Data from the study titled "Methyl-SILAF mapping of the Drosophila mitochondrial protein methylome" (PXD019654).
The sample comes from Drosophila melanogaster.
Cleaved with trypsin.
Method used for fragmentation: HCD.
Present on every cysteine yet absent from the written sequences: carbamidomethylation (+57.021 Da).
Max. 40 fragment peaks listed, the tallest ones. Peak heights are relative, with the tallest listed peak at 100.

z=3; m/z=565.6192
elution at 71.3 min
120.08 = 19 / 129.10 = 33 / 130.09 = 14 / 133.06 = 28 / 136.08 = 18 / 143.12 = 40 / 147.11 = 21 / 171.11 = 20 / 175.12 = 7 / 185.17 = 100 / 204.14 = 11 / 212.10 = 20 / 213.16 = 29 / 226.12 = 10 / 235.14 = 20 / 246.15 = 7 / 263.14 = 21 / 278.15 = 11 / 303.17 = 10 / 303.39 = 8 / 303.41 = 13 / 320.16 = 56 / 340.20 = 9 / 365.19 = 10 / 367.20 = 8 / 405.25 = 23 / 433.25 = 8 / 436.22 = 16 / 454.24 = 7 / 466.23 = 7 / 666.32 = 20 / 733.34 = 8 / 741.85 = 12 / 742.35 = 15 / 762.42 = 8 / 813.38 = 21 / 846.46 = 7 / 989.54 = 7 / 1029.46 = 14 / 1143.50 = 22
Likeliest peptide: VLPNKNSEFTEASMK
Certainty: 0.99
Chemical formula: C73H119N19O25S | Precursor mass error: +0.7 ppm | Explained intensity: 54% | Cleavages seen: 9 of 14 | Protein: Probable cytochrome P450 12a4, mitochondrial (Cyp12a4, Q9VE00) | Species: Drosophila melanogaster
Matched peaks:
120.08 imm(F)
129.10 y1-H2O
130.09 y1-NH3
147.11 y1
185.17 a2
212.10 int. PN
213.16 b2
278.15 y2
340.20 int. PNK
365.19 y3
436.22 y4
454.24 int. PNKN
666.32 y6
733.34 y13-NH3++
741.85 y13++
742.35 y13++ M+1
813.38 y7
1029.46 y9
1143.50 y10